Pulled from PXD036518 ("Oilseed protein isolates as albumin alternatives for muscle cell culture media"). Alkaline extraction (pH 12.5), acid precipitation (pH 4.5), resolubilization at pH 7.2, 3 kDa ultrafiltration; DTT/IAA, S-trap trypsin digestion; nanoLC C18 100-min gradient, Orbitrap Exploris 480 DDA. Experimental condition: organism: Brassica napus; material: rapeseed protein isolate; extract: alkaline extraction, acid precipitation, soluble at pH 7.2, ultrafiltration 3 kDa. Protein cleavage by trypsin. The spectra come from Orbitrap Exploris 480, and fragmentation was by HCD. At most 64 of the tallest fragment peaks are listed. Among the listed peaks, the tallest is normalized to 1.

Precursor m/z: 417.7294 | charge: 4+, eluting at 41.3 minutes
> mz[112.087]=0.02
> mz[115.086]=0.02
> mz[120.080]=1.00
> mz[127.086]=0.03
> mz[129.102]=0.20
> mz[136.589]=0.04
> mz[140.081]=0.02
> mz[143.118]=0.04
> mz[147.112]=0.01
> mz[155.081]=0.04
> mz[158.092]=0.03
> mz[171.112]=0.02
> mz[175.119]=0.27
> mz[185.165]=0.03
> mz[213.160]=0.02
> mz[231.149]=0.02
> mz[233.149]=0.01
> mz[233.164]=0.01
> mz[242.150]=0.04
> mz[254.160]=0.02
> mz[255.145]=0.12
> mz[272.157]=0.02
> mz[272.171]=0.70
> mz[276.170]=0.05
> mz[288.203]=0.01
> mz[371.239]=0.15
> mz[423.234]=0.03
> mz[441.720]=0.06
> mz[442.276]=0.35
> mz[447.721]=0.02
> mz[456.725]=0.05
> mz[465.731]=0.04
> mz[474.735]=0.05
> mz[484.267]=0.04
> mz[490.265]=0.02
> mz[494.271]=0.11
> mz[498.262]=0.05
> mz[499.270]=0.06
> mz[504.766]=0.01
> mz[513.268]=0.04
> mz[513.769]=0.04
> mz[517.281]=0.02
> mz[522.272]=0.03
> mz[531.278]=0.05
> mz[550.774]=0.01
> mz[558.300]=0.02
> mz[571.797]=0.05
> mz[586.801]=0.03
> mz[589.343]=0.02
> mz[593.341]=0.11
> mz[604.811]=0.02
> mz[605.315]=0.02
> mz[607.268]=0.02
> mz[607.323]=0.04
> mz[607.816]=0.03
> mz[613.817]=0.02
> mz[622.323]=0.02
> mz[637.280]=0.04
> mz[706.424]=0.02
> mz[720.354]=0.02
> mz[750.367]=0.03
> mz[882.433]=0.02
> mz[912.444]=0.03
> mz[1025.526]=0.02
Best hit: FKVEK(hex)GDIFAVPR
Estimated probability: 0.80
Neutral mass: 1666.888 Da
Identified fragments:
imm R-NH3	112.087
imm F	120.080
y2²⁺	136.589
internal AV-CO	143.118
y1-NH3	158.092
internal AV	171.112
y1	175.119
y2-H2O	254.160
y2-NH3	255.145
y2	272.171
b2	276.170
y3	371.239
y4	442.276
b7-H2O²⁺	474.735
b8-H2O²⁺	531.278
y5	589.343
b9-H2O²⁺	604.811
b9-H2O²⁺+i	605.315
b9²⁺	613.817